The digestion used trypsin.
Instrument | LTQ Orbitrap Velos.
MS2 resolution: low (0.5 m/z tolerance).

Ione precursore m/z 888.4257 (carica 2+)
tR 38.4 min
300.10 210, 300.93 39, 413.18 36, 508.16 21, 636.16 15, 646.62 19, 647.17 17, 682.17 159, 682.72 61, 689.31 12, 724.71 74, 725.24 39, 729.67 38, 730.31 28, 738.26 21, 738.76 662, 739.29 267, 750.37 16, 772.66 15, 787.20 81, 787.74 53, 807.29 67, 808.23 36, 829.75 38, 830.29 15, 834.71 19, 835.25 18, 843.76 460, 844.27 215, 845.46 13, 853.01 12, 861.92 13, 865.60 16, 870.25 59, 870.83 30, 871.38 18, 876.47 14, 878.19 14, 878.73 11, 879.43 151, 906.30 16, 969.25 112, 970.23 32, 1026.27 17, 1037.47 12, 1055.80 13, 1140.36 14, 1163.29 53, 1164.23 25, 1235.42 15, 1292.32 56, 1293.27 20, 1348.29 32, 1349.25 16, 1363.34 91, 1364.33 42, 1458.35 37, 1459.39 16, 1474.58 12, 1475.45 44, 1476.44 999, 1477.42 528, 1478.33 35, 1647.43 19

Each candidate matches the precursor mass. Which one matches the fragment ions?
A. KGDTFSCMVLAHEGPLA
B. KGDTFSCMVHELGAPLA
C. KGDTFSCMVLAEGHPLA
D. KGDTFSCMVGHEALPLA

Choose D, KGDTFSCMVGHEALPLA. The b and y ions that match come to 17 for A, 19 for B, 17 for C and 24 for D.

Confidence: 99%
Ion assignments: y(3) = 300.10 | b(3) = 300.93 | y(4) = 413.18 | b(6) = 636.16 | b(13)(2+) = 682.17 | y(14)(2+) = 738.26 | b(7) or b(14)(2+) = 739.29 | b(15)(2+) or y(15)-H2O(2+) = 787.20 | y(8) = 807.29 | y(8) isotope = 808.23 | b(16)(2+) = 843.76 | b(8) = 870.25 | p-H2O(2+) = 879.43 | b(9) = 969.25 | b(9) isotope = 970.23 | b(10) = 1026.27 | b(11) = 1163.29 | b(11) isotope = 1164.23 | b(12) = 1292.32 | b(12) isotope = 1293.27 | b(13) = 1363.34 | b(13) isotope = 1364.33 | y(14) = 1475.45 | b(14) = 1476.44 | b(14) isotope = 1477.42